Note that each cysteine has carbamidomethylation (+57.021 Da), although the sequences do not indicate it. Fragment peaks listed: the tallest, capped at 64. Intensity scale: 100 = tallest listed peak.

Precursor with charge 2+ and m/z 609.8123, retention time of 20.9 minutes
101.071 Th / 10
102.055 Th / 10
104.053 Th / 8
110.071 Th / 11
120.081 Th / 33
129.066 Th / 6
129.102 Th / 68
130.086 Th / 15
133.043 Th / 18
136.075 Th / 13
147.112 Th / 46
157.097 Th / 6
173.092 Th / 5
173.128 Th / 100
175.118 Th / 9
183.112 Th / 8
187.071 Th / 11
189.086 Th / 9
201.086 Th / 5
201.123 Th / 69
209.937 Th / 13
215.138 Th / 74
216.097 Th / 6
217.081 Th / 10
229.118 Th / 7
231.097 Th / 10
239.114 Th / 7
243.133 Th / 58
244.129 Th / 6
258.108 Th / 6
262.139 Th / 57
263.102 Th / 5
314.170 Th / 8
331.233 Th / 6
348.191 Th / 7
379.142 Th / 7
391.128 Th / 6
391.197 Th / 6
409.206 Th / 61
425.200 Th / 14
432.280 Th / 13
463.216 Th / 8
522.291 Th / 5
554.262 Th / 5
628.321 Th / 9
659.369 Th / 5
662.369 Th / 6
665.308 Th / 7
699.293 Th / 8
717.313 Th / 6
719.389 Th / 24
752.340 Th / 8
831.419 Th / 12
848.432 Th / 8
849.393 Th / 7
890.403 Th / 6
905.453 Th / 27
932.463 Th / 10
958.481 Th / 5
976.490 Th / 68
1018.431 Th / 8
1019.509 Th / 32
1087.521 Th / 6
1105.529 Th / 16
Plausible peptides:
#1 IEAGEGTETAIK [99%]
Formula: C51H87N13O21
Theoretical neutral mass: 1217.6139 Da
Precursor error: -3.2 ppm
Explained intensity: 41%
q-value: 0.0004
Precursor neutral mass: 1217.610 Da
Order not shown by the fragments: T7-E8, A10-I11
Annotation:
- 102.055: Imm-E
- 129.102: y1-H2O
- 130.086: y1-NH3
- 147.112: y1
- 215.138: a2
- 243.133: b2
- 258.108: int. EAG
- 314.170: b3
- 331.233: y3
- 432.280: y4
- 662.369: y6
- 719.389: y7
- 848.432: y8
- 905.453: y9
- 958.481: y10-H2O
- 976.490: y10
- 1087.521: y11-H2O
- 1105.529: y11

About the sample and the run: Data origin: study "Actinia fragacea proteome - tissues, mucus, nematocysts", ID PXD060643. The sample is from Actinia fragacea. Experimental condition: extract: SDT buffer protein extract, trypsin digest. Peptides were produced with trypsin as the protease. The fragmentation method was HCD, and the measurements were made on Q Exactive HF.